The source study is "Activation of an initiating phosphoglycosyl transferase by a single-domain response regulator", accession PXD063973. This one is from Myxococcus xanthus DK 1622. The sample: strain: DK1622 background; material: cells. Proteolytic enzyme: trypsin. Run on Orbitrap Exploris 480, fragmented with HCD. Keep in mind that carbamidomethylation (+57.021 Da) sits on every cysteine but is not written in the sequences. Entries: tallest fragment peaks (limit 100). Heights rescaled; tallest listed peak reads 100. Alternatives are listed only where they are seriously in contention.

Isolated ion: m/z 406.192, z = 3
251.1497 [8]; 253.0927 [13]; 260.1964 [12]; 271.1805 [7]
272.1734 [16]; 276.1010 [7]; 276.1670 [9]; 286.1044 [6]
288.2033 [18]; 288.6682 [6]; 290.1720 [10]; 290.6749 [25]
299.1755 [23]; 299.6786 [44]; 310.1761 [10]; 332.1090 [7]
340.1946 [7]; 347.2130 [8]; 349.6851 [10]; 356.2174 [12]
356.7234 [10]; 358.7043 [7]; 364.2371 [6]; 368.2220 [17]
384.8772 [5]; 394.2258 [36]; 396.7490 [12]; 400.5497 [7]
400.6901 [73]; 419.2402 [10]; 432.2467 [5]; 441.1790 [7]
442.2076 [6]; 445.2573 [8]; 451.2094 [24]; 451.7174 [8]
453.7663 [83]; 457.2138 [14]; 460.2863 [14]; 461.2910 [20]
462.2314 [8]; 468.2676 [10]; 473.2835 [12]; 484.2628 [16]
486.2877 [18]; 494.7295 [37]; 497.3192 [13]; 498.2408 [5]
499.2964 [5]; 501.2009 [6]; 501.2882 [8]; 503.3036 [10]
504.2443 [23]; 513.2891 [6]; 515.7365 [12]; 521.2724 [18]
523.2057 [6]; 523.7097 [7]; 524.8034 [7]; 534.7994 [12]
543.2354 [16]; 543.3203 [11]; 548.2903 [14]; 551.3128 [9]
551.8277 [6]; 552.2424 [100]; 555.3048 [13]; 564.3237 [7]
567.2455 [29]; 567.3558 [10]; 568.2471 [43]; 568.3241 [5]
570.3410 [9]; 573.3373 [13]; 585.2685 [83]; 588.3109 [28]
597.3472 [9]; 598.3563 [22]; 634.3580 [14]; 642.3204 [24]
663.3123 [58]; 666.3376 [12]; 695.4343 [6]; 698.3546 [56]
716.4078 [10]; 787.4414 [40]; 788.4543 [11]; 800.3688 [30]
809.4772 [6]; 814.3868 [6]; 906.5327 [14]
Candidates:
- IDSTHDEMLR	99%
PTMs: none
Explained intensity: 25%
Protein match: PspA/IM30 family protein (MXAN_5703, Q1D0I2)
Residues: 162-171
Residues whose order the peaks leave open: L9-R10
Ion assignments:
* 271.1805 = y2-17
* 288.2033 = y2
* 400.6901 = y6^2
* 419.2402 = y3
* 442.2076 = y7-18^2
* 451.2094 = y7^2
* 494.7295 = y8^2
* 543.2354 = y9-18^2
* 548.2903 = y4
* 552.2424 = y9^2
* 663.3123 = y5
* 800.3688 = y6